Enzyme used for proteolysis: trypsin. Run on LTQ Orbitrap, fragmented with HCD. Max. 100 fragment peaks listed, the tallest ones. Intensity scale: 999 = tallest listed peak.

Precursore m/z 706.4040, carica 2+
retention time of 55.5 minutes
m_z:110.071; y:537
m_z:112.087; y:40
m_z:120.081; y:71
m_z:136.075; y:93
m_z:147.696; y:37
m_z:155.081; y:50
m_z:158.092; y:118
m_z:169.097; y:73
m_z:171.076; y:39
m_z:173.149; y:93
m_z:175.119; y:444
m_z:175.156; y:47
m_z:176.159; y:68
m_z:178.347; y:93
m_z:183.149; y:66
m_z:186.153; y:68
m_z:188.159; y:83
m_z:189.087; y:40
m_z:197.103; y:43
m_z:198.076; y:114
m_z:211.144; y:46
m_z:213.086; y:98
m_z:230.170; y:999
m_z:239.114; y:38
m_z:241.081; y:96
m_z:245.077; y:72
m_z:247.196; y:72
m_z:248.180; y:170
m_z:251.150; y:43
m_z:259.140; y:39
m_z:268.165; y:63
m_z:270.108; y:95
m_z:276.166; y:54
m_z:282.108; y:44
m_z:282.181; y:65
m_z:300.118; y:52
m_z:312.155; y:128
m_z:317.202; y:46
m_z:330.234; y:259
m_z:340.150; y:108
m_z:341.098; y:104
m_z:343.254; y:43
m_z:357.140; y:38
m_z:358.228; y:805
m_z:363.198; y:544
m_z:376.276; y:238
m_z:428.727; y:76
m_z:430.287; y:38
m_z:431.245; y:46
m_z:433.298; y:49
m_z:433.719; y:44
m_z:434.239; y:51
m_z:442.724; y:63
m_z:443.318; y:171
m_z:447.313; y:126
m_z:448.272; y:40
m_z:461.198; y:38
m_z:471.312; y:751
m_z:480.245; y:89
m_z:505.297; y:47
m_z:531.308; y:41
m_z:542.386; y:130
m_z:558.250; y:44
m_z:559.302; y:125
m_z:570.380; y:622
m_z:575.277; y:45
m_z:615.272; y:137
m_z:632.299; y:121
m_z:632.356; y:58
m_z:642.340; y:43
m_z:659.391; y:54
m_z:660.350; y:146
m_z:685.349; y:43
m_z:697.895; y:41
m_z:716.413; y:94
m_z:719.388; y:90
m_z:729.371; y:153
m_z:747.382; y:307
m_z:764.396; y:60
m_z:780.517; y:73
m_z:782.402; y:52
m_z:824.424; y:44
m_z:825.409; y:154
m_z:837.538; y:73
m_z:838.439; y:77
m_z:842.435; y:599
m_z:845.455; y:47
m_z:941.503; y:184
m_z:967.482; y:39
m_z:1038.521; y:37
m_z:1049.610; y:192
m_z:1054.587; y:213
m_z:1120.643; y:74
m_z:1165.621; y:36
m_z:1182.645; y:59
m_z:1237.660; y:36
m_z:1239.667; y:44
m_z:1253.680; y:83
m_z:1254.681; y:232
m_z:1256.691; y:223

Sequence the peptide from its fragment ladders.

Charge 2+ and m/z 706.4040 put the neutral mass of the precursor at 1410.793 Da.

The y ions, taken from the C-terminus, build up from water plus a proton (19.018):
y1 175.119: +156.101 = R
y2 276.166: +101.047 = T
y3 363.198: +87.032 = S
y5 575.277: +212.079 = possibly D + P (order not shown)
y6 632.299: +57.022 = G
y8 842.435: +210.136 = possibly L/I + P (order not shown)
y9 941.503: +99.068 = V
y10 1054.587: +113.084 = L/I
The last y ion falls 357.21 short of MH+, which corresponds to Q with the terminal +229.16

Stepping through the b ions from the N-terminus, beginning from a proton (1.007):
b1 358.228: +357.221 = Q with the terminal +229.16
b2 471.312: +113.084 = L/I
b3 570.380: +99.068 = V
b5 780.517: +210.137 = possibly L/I + P (order not shown)
b6 837.538: +57.021 = G
b8 1049.610: +212.072 = possibly D + P (order not shown)
The gap from the last b ion to the whole peptide (MH+, less water) is 344.18, which corresponds to a stretch that the mass alone does not identify

That gives [TMT6plex]-QLV[210.137]G[212.072]STR; these steps do not settle the rest. L stands for leucine or isoleucine, which have the same mass.

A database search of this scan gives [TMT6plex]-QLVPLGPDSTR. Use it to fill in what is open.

210.137 Da is PL, whose residues add up to 210.137.
212.072 Da is PD, whose residues add up to 212.080.
The whole peptide comes to 1410.803 Da, against 1410.793 measured.

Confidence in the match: 0.99
Peak labels: 112.087 [imm R-17] | 155.081 [internal GP] | 158.092 [y1-17] | 171.076 [internal ST-18] | 175.119 [y1] | 183.149 [internal PL-28] | 189.087 [internal ST] | 211.144 [internal PL] | 213.086 [internal PD] | 230.170 [intact tag] | 259.140 [y2-17] | 268.165 [internal PLG] | 270.108 [internal GPD] | 276.166 [y2] | 282.108 [internal PDS-18] | 300.118 [internal PDS] | 330.234 [a1] | 357.140 [internal GPDS] | 358.228 [b1] | 363.198 [y3] | 443.318 [a2] | 461.198 [y4-17] | 471.312 [b2] | 480.245 [internal PLGPD] | 542.386 [a3] | 558.250 [y5-17] | 570.380 [b3] | 575.277 [y5] | 615.272 [y6-17] | 632.299 [y6] | 697.895 [precursor-17^2+] | 780.517 [b5] | 824.424 [y8-18] | 825.409 [y8-17] | 837.538 [b6] | 842.435 [y8] | 941.503 [y9] | 1049.610 [b8] | 1054.587 [y10]